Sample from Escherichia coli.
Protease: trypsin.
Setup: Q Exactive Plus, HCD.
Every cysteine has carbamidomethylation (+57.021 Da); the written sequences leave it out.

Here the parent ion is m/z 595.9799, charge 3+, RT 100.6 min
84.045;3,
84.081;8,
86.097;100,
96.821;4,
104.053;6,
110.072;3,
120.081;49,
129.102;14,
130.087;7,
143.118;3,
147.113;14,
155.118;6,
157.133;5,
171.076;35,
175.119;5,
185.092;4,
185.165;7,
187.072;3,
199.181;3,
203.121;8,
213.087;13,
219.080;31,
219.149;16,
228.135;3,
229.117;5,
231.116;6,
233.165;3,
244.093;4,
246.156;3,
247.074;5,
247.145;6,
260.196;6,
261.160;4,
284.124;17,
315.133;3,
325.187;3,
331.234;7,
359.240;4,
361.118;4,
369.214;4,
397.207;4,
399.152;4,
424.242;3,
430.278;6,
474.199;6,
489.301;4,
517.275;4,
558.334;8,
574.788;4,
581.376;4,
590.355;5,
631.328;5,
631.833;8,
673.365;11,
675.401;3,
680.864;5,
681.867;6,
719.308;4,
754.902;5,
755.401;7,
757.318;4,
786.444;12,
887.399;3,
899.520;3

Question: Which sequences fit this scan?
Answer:
  VMMIDEPAILDQAIAR [99%]

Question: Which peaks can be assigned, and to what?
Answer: 84.045 = imm E-H2O | 86.097 = imm L/I | 104.053 = imm M | 175.119 = y(1) | 203.121 = a(2) | 231.116 = b(2) | 246.156 = y(2) | 359.240 = y(3) | 430.278 = y(4) | 558.334 = y(5) | 673.365 = y(6) | 719.308 = b(6) | 786.444 = y(7) | 887.399 = b(8) | 899.520 = y(8)
Likely also present: DMGGLPDALFVIDADHEHIAIK, charge 4, m/z 595.05; its peaks: 147.113 = y(1) | 247.074 = b(2) | 260.196 = y(2) | 331.234 = y(3) | 361.118 = b(4) | 474.199 = b(5) | 581.376 = y(5) | 757.318 = b(8)